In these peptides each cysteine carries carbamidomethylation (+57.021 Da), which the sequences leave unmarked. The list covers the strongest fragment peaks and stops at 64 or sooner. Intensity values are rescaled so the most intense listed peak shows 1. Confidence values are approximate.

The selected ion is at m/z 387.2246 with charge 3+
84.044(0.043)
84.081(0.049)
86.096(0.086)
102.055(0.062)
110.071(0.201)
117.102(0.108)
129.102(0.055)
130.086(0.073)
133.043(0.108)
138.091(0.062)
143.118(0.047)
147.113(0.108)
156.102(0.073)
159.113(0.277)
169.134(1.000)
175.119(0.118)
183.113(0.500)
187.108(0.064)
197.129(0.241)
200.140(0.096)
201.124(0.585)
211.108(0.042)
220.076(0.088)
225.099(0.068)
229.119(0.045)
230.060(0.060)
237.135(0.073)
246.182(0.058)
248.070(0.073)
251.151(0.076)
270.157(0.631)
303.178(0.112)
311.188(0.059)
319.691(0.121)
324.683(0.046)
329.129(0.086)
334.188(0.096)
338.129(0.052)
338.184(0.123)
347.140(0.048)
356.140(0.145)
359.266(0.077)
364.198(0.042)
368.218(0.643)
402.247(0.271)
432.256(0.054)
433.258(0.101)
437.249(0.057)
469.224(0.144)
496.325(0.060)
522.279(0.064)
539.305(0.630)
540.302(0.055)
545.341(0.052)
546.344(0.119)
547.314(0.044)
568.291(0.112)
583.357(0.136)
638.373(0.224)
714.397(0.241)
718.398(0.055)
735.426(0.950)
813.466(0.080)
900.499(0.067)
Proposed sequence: EVPVPVHVQR - secure
Elemental formula: C52H86N16O14
Mass error: +0.9 ppm
Share of listed intensity explained: 62%
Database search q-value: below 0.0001
Source protein: Alveolin domain containing intermediate filament IMC4 (ALV4, A0A125YPZ0)
Residues: 274-283
Protein's organism: Toxoplasma gondii
Order not shown by the fragments: E1-V2, P3-V4
Fragment matches:
84.044 E-H2O immonium
102.055 a1
110.071 H immonium
169.134 VP-CO internal
175.119 y1
197.129 VP internal
201.124 a2
211.108 b2-H2O
229.119 b2
237.135 VH internal
270.157 y4 2+
303.178 y2
311.188 y8 3+
319.691 y5 2+
334.188 PVH internal
368.218 y6 2+
402.247 y3
433.258 VPVH internal
522.279 y4-NH3
539.305 y4
638.373 y5
718.398 y6-NH3
735.426 y6
Another precursor seems to contribute: VCSVMSHLVK (3+, m/z 387.20): y1 147.113, y2 246.182, b3 347.140, y3 359.266, y4 496.325, y5 583.357, y6 714.397, y7 813.466, y8 900.499

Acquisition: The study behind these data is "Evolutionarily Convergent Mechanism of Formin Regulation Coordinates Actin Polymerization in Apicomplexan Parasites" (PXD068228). The sample comes from Toxoplasma gondii ME49. Experimental condition: strain: ME49; extract: in-gel tryptic digest. The sample was digested using trypsin. Spectra from Orbitrap Eclipse.